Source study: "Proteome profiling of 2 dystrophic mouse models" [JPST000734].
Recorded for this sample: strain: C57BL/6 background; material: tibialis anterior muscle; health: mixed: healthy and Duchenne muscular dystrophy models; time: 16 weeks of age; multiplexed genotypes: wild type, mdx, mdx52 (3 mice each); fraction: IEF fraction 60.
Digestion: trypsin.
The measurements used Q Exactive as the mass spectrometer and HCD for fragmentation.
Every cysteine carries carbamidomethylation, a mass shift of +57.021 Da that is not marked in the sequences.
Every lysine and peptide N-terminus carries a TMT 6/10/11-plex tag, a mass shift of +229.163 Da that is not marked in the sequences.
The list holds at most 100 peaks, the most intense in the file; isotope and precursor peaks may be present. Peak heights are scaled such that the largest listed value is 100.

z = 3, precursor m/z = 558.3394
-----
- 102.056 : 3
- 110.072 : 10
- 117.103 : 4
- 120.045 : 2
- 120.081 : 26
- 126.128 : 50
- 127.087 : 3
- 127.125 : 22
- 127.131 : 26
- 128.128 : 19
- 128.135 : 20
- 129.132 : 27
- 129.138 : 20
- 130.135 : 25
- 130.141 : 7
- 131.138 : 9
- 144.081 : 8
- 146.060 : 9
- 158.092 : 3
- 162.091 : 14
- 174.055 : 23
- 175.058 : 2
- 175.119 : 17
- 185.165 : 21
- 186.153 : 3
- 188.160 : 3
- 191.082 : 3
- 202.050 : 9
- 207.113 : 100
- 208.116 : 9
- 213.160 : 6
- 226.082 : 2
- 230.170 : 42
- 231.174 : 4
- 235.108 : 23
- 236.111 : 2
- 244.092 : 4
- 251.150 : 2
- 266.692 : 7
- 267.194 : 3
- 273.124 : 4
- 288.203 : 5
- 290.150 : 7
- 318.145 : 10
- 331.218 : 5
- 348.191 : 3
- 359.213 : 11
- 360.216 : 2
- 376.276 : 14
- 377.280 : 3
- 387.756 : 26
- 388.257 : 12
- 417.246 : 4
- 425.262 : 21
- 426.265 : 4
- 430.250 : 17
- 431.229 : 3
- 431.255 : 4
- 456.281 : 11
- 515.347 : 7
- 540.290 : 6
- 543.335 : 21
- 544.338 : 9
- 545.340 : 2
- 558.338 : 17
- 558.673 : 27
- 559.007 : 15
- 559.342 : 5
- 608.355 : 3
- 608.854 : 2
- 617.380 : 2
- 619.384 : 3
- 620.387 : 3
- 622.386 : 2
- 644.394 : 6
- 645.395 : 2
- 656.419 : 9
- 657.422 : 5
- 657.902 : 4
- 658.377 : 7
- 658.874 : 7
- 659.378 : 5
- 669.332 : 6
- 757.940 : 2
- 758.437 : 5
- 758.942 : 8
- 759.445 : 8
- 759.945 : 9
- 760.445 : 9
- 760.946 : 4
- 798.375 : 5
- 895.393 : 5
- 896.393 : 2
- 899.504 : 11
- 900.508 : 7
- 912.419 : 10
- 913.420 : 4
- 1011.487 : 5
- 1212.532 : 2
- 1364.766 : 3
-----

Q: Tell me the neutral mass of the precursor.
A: 1671.996 Da, obtained as 3 × (m/z − 1.00728).

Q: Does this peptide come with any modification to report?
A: No.

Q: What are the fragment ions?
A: 102.06 = E immonium, 126.13 = reporter, 127.13 = reporter, 127.13 = reporter, 128.13 = reporter, 128.14 = reporter, 129.13 = reporter, 129.14 = reporter, 130.14 = reporter, 130.14 = reporter, 131.14 = reporter, 230.17 = intact tag, 231.17 = intact tag M+1, 266.69 = y2²⁺, 267.19 = y2²⁺ M+1, 331.22 = y3²⁺, 359.21 = b1, 360.22 = b1 M+1, 376.28 = y1, 377.28 = y1 M+1, 387.76 = y4²⁺, 388.26 = y4²⁺ M+1, 430.25 = b2, 431.26 = b2 M+1, 543.34 = b3, 544.34 = b3 M+1, 545.34 = b3 M+2, 558.34 = p³⁺, 558.67 = p³⁺ M+1, 559.01 = p³⁺ M+2, 559.34 = p³⁺ M+3, 622.39 = y8²⁺, 644.39 = y3-NH3, 645.40 = y3-NH3 M+1, 656.42 = b4, 657.42 = b4 M+1, 657.90 = y9²⁺, 899.50 = b6, 900.51 = b6 M+1

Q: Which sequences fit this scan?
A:
1. EALIQDLERK - 0.99

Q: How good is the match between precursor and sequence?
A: We calculate m/z 558.3381, so the error is +2.3 ppm.

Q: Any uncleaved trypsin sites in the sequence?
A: 1 (after R9).